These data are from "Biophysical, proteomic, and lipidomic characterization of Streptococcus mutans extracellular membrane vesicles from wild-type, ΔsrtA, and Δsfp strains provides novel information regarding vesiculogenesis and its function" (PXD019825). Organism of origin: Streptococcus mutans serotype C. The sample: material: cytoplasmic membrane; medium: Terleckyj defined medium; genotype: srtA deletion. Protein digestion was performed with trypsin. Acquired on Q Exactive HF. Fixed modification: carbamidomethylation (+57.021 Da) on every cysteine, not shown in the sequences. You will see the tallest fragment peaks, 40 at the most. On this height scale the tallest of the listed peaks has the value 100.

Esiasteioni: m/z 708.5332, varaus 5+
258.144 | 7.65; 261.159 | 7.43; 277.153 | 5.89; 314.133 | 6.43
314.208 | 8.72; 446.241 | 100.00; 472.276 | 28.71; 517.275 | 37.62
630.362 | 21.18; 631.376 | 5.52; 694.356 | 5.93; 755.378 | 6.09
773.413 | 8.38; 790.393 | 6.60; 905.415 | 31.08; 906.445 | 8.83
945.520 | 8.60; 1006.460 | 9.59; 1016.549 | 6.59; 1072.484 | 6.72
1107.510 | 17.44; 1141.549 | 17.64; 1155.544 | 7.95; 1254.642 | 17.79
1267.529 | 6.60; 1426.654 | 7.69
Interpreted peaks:
y4	446.241
y5	517.275
y8	905.415
y6	630.362
b11	1254.642
b10	1141.549
y10	1107.510
y9	1006.460
b3	314.208
int. ISG	258.144
y7	790.393
y11	1267.529
b14-18^2	755.378
First choice: TIVFNTNHDVLDGTETVISGASCTTN[Deamidated]CLAPMAK (confidence 0.90)
Formula: C148H240N40O54S3 | Monoisotopic mass: 3537.6426 Da | Error: -3.7 ppm | Backbone bonds with an ion: 11 of 32 | Source protein: Glyceraldehyde-3-phosphate dehydrogenase (gapC, Q8DVV3) | Species: Streptococcus mutans